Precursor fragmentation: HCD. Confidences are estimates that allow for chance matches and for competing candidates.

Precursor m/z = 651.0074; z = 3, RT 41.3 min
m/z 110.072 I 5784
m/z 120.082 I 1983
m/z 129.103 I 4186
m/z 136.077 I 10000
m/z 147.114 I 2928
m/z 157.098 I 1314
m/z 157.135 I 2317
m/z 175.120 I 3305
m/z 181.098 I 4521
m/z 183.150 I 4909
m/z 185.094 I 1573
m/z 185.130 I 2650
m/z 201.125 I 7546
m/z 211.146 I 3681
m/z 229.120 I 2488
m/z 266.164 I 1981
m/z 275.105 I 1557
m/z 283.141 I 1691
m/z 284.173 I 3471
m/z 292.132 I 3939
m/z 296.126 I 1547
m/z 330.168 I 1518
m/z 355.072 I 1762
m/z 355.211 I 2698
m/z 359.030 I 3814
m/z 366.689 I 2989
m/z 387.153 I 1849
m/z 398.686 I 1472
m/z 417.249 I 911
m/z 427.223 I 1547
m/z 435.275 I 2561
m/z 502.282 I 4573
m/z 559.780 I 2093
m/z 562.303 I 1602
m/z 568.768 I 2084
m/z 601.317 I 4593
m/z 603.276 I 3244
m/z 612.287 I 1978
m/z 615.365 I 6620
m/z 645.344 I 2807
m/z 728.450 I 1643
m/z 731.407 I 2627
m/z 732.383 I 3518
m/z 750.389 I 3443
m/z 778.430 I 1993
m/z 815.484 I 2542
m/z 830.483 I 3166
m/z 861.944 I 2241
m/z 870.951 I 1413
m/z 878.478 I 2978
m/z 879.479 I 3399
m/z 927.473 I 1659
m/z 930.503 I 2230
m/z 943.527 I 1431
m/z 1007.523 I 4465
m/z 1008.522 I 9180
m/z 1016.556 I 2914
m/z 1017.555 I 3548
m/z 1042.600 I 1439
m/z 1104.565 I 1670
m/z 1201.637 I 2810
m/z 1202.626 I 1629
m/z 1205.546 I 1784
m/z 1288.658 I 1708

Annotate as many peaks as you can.
y_1 +K 147.114 | y_2 +H 284.173 | y_3 +A 355.211 | y_4 +F 502.282 | y_5 +L 615.365 | y_6 +L 728.450 | y_7 +S 815.484 | y_8 +D 930.503 | y_9 +S 1017.555 | y_10 +S 1104.565 | y_11 +P 1201.637 | y_11++ 601.317 | y_12 +S 1288.658 | y_16++ 870.951 | y_17++ +L 927.473 | b_2 +PL 211.146 | b_5 +VDH 562.303 | b_7 +TS 750.389 | b_11++ 568.768 | b_12++ +S 612.287 | y_1-H2O 129.103 | y_2-H2O 266.164 | y_16-H2O++ 861.944 | b_6-H2O 645.344 | b_7-H2O 732.383 | b_7-H2O++ 366.689 | b_12-H2O 1205.546 | b_12-H2O++ 603.276 | a_2 183.150 | int. SP-CO 157.098 | int. SP 185.094 | int. SL 201.125 | int. PSSD 387.153 | Imm-H 110.072 | Imm-F 120.082

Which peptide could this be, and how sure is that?
1. PLVDHTSPSSDSLLFAHK (confident, 99%)

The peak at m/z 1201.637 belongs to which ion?
For m/z 1201.637, the assignment is y_11: the last 11 residues (PSSDSLLFAHK), charge 1+.

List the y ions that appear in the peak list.
y1, y2, y3, y4, y5, y6, y7, y8, y9, y10, y11, y12, y16 and y17.

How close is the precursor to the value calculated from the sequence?
The calculated m/z is 651.0022, so the error is +8.0 ppm.